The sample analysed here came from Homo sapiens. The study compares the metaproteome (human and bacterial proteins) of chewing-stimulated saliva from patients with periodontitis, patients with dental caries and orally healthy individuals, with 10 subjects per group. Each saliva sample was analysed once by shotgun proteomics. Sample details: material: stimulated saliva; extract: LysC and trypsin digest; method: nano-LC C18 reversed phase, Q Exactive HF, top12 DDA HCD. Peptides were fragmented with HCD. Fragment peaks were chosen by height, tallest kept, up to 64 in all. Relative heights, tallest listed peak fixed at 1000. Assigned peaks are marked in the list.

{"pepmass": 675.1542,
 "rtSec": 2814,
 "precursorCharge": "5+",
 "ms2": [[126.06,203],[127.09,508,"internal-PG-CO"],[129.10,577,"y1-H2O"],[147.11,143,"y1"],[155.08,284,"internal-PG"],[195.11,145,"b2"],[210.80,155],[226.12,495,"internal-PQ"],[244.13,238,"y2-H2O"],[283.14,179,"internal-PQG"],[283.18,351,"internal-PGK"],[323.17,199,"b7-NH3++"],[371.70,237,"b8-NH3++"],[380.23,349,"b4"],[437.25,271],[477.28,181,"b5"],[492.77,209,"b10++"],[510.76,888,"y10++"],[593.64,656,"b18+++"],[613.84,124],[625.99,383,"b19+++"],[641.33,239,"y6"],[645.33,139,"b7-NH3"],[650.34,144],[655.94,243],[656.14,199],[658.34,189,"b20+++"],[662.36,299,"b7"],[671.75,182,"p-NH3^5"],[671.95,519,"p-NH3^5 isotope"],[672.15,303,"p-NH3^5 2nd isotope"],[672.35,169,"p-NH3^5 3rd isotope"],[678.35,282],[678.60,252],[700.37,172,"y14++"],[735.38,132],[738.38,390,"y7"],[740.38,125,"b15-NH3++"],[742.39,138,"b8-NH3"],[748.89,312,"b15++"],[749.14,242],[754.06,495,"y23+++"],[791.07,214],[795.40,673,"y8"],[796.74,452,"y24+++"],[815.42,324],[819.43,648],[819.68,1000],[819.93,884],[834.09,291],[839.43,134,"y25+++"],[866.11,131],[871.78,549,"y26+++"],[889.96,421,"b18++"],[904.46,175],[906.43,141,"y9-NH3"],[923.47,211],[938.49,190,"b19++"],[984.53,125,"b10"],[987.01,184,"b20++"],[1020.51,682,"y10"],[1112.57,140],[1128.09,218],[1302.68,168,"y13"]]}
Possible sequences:
#1 PPGKPQGPPQQGGNRPQGPPPPGKPQGPPPQGDK: high, 99%
Formula: C148H231N47O44
Calculated mass: 3370.7283 Da
Mass error: +1.9 ppm
Bond coverage: 18 of 33
Protein's organism: Homo sapiens
Precursor neutral mass: 3370.735 Da
Order taken from the database: G3-K4, Q6-G7, G12-R15, P16-G18, P22-K24, P25-Q26, P29-D33